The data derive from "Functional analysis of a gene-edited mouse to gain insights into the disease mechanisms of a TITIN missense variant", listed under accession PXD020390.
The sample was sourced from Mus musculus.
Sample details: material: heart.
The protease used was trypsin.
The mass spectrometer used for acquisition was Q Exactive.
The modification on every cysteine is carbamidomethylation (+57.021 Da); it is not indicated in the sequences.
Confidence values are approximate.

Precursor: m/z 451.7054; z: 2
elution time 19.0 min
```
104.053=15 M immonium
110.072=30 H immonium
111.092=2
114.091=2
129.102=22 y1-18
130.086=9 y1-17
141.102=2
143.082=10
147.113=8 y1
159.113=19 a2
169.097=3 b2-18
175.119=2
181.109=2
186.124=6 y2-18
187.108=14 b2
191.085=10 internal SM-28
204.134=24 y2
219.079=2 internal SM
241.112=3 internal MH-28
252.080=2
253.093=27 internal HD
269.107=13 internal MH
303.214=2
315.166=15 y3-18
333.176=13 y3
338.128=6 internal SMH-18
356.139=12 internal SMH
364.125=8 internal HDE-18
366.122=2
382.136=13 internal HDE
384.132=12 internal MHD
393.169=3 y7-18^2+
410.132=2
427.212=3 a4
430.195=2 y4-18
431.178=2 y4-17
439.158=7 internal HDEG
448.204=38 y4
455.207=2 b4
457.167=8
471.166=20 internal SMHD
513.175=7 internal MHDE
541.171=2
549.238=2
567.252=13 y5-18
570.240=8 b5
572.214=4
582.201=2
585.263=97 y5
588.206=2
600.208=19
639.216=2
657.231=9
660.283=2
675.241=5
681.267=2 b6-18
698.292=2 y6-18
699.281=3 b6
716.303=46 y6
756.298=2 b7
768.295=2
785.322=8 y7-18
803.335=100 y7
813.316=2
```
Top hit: VSMHDEGK, probability 0.99
Theoretical neutral mass: 901.3964 Da
Share of listed intensity explained: 88%
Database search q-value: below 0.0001
Observed mass: 901.396 Da